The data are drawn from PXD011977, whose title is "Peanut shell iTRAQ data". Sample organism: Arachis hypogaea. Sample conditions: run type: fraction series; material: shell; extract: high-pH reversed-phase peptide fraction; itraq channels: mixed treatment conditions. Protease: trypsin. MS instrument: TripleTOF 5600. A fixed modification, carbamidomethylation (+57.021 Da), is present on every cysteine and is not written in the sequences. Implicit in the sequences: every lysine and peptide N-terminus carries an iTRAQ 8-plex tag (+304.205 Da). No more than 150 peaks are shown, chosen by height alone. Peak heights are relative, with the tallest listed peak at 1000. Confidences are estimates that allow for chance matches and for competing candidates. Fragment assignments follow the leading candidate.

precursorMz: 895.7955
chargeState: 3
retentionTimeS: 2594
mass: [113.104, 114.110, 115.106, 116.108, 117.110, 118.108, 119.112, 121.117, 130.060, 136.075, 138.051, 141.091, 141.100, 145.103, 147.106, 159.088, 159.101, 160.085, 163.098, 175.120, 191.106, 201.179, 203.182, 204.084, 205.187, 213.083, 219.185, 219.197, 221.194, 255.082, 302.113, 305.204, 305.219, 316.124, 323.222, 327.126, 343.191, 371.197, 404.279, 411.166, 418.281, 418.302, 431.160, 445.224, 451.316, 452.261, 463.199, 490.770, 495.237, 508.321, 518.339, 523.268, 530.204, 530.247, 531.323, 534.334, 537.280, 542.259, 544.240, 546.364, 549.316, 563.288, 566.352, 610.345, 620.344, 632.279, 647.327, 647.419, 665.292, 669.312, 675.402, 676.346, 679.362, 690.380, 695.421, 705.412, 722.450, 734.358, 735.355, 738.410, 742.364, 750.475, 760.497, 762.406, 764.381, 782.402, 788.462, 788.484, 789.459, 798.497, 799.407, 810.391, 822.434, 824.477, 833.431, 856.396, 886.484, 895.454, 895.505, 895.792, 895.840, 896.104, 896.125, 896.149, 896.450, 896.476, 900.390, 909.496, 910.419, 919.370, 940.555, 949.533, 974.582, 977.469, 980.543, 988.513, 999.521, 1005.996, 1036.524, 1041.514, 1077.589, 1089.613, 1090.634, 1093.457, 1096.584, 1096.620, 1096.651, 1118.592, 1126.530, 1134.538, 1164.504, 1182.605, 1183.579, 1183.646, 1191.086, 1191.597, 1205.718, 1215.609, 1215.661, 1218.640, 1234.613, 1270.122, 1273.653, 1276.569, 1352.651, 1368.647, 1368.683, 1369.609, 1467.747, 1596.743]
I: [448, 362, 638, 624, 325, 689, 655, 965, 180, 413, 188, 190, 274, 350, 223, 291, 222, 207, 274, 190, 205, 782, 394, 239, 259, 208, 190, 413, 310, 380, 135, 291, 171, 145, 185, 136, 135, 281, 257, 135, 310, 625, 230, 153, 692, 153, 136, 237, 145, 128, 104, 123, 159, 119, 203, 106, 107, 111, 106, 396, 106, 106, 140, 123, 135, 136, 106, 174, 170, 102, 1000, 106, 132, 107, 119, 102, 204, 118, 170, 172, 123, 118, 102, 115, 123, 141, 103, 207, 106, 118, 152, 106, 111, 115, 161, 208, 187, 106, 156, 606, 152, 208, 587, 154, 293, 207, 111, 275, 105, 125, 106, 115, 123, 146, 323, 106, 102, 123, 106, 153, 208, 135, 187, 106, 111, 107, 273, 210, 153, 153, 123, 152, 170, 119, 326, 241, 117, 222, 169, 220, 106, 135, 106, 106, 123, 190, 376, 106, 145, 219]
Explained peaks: y1 +K (451.32), y2 +D (566.35), y3 +R (722.45), y5 +EE (980.54), y5++ (490.77), y7 +SD (1182.61), y9 +GE (1368.65), y10 +V (1467.75), y10++ (734.36), y11 +E (1596.74), y12++ +D (856.40), y14++ +IW (1006.00), y16++ +QE (1134.54), b1 +L (418.30), b2 +Q (546.36), b3 +E (675.40), b4 +I (788.48), b5 +W (974.58), b6 +D (1089.61), b7 +E (1218.64), y2-NH3 (549.32), y3-NH3 (705.41), y8-H2O++ (647.33), a3 (647.42), a4 (760.50), parent+++ (895.79), int. QEI (371.20), int. WDE (431.16), int. EIWD (544.24), reporter ion (113.10), reporter ion (114.11), reporter ion (115.11), reporter ion (116.11), reporter ion (117.11), reporter ion (118.11), reporter ion (119.11), reporter ion (121.12), parent+++ isotope (896.13)
Sequence: LQEIWDEVGESDEERDK (confident)
Formula: C101[13C]14H181N29[15N]2O42 | Calculated monoisotopic mass: 2684.3391 Da | Bonds covered: 13 of 16 | Order taken from the database: G9-E10, S11-D12